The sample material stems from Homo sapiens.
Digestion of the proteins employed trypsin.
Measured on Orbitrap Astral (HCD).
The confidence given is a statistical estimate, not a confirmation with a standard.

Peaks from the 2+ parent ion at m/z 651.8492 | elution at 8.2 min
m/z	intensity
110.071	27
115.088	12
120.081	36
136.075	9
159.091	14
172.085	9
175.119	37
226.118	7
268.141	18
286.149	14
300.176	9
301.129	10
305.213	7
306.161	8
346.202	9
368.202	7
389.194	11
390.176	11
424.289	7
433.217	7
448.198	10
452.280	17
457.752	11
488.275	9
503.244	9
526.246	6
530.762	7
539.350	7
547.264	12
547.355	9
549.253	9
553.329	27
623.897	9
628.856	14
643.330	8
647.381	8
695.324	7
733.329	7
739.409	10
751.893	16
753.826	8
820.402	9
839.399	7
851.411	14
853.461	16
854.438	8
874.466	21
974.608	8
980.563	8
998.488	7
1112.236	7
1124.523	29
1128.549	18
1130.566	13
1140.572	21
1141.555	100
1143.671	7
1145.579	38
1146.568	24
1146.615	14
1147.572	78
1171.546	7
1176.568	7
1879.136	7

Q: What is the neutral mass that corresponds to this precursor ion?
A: That works out to 1301.684 Da: (m/z − 1.00728) × 2.

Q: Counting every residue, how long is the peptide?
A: It has 7 residues.

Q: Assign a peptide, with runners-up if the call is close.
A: [+304.2071]-FTWNFQR
Chance of being right: 0.95

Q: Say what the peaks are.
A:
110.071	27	none
115.088	12	none
120.081	36	immonium F
136.075	9	none
159.091	14	immonium W
172.085	9	none
175.119	37	y1+
226.118	7	none
268.141	18	none
286.149	14	y2-NH3+
300.176	9	none
301.129	10	none
305.213	7	cleaved tag
306.161	8	none
346.202	9	none
368.202	7	none
389.194	11	none
390.176	11	int(NFQ)
424.289	7	a1+
433.217	7	y3-NH3+
448.198	10	int(WNF)
452.280	17	b1+
457.752	11	none
488.275	9	none
503.244	9	none
526.246	6	none
530.762	7	none
539.350	7	none
547.264	12	y4-NH3+
547.355	9	none
549.253	9	none
553.329	27	b2+
623.897	9	none
628.856	14	none
643.330	8	precursor-NH3++
647.381	8	none
695.324	7	none
733.329	7	none
739.409	10	b3+
751.893	16	none
753.826	8	none
820.402	9	none
839.399	7	none
851.411	14	y6+
853.461	16	b4+
854.438	8	none
874.466	21	none
974.608	8	none
980.563	8	none
998.488	7	none
1112.236	7	none
1124.523	29	none
1128.549	18	none
1130.566	13	none
1140.572	21	none
1141.555	100	none
1143.671	7	none
1145.579	38	none
1146.568	24	none
1146.615	14	none
1147.572	78	none
1171.546	7	none
1176.568	7	none
1879.136	7	none

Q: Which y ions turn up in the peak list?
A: y1 and y6.